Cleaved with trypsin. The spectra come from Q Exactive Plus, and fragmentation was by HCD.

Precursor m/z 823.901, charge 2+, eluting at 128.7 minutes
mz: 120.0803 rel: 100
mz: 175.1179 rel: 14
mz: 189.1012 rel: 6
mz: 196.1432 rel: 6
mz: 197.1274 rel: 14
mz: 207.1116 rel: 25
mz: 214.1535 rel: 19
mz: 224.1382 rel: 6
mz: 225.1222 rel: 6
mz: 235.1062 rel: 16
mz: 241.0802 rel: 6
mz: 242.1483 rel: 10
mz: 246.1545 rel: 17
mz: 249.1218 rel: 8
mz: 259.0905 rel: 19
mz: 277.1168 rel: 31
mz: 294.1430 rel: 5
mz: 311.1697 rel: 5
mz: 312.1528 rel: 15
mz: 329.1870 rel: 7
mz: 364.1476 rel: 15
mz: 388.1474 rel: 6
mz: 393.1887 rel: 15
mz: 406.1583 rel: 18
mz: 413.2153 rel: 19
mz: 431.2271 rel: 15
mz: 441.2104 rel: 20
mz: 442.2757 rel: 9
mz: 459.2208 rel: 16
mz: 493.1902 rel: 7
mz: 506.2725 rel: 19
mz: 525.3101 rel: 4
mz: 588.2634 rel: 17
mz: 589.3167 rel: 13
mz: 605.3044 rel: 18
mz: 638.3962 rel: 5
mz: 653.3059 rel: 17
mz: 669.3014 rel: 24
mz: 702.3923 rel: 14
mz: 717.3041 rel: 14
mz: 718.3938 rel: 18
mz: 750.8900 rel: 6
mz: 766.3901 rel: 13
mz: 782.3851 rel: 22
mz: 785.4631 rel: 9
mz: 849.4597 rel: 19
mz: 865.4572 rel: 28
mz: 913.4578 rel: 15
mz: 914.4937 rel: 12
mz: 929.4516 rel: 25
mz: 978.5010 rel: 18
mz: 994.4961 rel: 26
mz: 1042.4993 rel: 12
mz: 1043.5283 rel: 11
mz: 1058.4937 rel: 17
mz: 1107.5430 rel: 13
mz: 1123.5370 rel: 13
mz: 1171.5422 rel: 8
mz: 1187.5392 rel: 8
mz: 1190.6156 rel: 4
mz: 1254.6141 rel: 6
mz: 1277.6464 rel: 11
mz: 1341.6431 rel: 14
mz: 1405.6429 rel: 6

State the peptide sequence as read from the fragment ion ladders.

With m/z 823.901 and charge 2+, the precursor has a neutral mass of 1645.787 Da.

y ladder as read from the C-terminus, with water plus a proton (19.018) as the base:
y1 175.1179: +156.1001 = R
y2 246.1545: +71.0366 = A
y3 393.1887: +147.0342 = M(+15.99)
y4 506.2725: +113.0838 = L/I
y5 653.3059: +147.0334 = M(+15.99)
y6 766.3901: +113.0842 = L/I
y7 913.4578: +147.0677 = F
y8 1042.4993: +129.0415 = E
y9 1171.5422: +129.0429 = E
y11 1405.6429: +234.1007 = possibly A + Y, or F + S, or H + P
MH+ - last y ion: 241.15 = possibly L/I + Q

The steps fix (241.15 Da)(234.1007 Da)EEFLM[Oxidation]LM[Oxidation]AR, where a mass stands for residues that they leave open. Any L could be I.

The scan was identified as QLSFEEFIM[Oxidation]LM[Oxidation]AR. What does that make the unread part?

QL accounts for the 241.15 gap (calc. 241.143).
SF accounts for the 234.1007 gap (calc. 234.100).
Total: 1645.784 Da calculated, 1645.787 Da from the precursor.

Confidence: 0.99
Identified fragments: Imm-F at 120.0803 | y1 at 175.1179 | internal SF-CO at 207.1116 | a2 at 214.1535 | b2-H2O at 224.1382 | b2-NH3 at 225.1222 | internal SF at 235.1062 | internal EE-H2O at 241.0802 | b2 at 242.1483 | y2 at 246.1545 | internal FE-CO at 249.1218 | internal EE at 259.0905 | internal FE at 277.1168 | b3-H2O at 311.1697 | b3-NH3 at 312.1528 | internal SFE at 364.1476 | internal FEE-H2O at 388.1474 | y3 at 393.1887 | internal FEE at 406.1583 | y4-CH4SO at 442.2757 | b4-NH3 at 459.2208 | internal SFEE at 493.1902 | y4 at 506.2725 | b5-NH3 at 588.2634 | y5 at 653.3059 | y6-CH4SO at 702.3923 | b6-NH3 at 717.3041 | y6 at 766.3901 | y7-CH4SO at 849.4597 | y7 at 913.4578 | y8-CH4SO at 978.5010 | y8 at 1042.4993 | y9-CH4SO at 1107.5430 | y9 at 1171.5422 | y10-CH4SO at 1254.6141 | y11-CH4SO at 1341.6431 | y11 at 1405.6429